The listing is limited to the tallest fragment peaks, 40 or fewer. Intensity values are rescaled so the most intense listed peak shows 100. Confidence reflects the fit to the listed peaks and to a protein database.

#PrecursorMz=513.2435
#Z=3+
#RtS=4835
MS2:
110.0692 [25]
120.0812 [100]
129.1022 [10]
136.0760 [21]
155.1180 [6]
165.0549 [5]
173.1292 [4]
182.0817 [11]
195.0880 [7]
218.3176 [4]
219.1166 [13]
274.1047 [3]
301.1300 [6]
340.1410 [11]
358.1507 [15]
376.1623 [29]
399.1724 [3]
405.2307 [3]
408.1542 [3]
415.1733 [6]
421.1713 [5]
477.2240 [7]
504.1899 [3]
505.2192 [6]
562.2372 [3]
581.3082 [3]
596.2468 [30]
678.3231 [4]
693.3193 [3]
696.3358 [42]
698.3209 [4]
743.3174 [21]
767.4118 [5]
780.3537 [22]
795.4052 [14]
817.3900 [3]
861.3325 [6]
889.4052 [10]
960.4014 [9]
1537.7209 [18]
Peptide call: KFFTGDVFGYHGY [0.99]
PTMs: none | Elemental formula: C76H96N16O19 | Monoisotopic mass: 1536.7038 Da | Precursor error: +3.2 ppm | Intensity explained: 74% | Backbone bonds with an ion: 6 of 12 | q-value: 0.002 | Protein match: SUMO-activating enzyme subunit 1 (SAE1, Q9UBE0) | Residues: 152-164 | Species: Homo sapiens
Marked peaks: 182.0817 -> y1 | 376.1623 -> y3 | 596.2468 -> y5 | 743.3174 -> y6 | 581.3082 -> b5 | 696.3358 -> b6 | 795.4052 -> b7 | 358.1507 -> y3-H2O | 405.2307 -> b3-H2O | 678.3231 -> b6-H2O | 767.4118 -> a7 | 1537.7209 -> precursor | 195.0880 -> internal HG | 274.1047 -> internal TGD | 301.1300 -> internal YH | 415.1733 -> internal GYHG | 421.1713 -> internal FTGD | 505.2192 -> internal FGYH | 110.0692 -> H immonium | 120.0812 -> F immonium | 136.0760 -> Y immonium

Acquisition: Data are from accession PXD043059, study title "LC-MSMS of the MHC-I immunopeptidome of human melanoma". The sample originates from Homo sapiens. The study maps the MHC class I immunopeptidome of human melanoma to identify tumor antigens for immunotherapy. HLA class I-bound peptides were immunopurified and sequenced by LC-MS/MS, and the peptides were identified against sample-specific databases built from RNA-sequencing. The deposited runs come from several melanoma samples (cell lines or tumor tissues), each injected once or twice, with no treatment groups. The sample: extract: MHC class I immunoprecipitated peptides. Prep note: protease digestion skipped. These spectra were measured on orbitrap.